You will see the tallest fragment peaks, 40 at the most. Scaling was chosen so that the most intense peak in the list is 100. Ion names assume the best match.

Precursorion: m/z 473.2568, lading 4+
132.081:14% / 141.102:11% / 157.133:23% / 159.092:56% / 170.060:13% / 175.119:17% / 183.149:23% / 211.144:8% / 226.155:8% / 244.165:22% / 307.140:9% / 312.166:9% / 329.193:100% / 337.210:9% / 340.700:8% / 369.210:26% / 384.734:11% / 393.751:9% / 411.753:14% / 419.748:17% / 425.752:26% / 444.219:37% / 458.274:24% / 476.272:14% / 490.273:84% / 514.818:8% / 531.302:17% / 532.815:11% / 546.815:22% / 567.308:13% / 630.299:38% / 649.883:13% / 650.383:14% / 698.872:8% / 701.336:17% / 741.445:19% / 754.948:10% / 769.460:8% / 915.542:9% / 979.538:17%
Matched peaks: y1 = 175.119, y3 = 329.193, y4 = 444.219, y5 = 630.299, y6 = 701.336, b4 = 567.308, b5²⁺ = 340.700, b6²⁺ = 369.210, b7²⁺ = 425.752, b8 = 979.538, b8²⁺ = 490.273, b9²⁺ = 546.815, y3-NH3 = 312.166, y5-NH3²⁺ = 307.140, internal-IP-CO = 183.149, internal-IP = 211.144, Imm-W = 159.092
ID: [Carbamidomethyl]-LMKHLGLEIPAWDGPR
Confidence: doubtful
Not ruled out: LMKH[Carbamidomethyl]LGLEIPAWDGPR (doubtful); LMK[Carbamidomethyl]HLGLEIPAWDGPR (doubtful); LM[Carbamidomethyl]KHLGLEIPAWDGPR (doubtful)
Observed mass: 1888.998 Da

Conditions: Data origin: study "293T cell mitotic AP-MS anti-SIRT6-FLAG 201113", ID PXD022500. The biological source of the sample is Homo sapiens. The sample: strain: HEK293T; material: cells; treatment: paclitaxel (mitotic arrest); time: mitosis; medium: DMEM with 10% fetal bovine serum; extract: anti-FLAG immunoprecipitation, in-gel digest. Proteolysis: trypsin. The measurements used Q Exactive HF as the mass spectrometer and HCD for fragmentation.